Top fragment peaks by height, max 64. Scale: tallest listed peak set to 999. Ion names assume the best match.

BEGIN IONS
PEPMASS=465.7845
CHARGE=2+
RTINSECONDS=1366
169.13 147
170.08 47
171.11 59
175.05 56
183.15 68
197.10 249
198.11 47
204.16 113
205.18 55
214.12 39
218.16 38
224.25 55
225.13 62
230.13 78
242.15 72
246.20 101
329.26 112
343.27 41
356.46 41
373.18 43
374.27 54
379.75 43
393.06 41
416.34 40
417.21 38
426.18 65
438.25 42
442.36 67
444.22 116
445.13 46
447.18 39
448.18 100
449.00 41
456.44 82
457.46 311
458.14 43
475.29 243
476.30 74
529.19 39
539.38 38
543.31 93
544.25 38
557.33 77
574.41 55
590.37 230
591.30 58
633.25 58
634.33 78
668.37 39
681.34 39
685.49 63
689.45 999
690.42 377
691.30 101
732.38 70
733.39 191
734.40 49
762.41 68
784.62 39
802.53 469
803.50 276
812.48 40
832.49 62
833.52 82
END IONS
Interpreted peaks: {"214.12": "a2", "224.25": "b2-H2O", "225.13": "b2-NH3", "242.15": "b2", "246.20": "y2", "374.27": "y3", "438.25": "b4-H2O", "456.44": "b4", "475.29": "y4", "476.30": "y4 13C", "539.38": "b5-H2O", "557.33": "b5", "590.37": "y5", "591.30": "y5 13C", "668.37": "b6-NH3", "685.49": "b6", "689.45": "y6", "690.42": "y6 13C", "802.53": "y7", "803.50": "y7 13C"}
Interpretation: KIVDTQVK [confident]
Elemental formula: C41H75N11O13
Calculated mass: 929.5546 Da

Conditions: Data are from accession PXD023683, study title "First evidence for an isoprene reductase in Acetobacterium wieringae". Sample conditions: organism: enrichment culture (Acetobacterium wieringae and Comamonas sp.); material: cells; medium: H2/bicarbonate minimal medium; treatment: isoprene; time: 10 days. Proteins were subjected to digestion with trypsin. Run on Orbitrap Fusion Lumos, fragmented with HCD. MS2 resolution: low (0.5 m/z tolerance).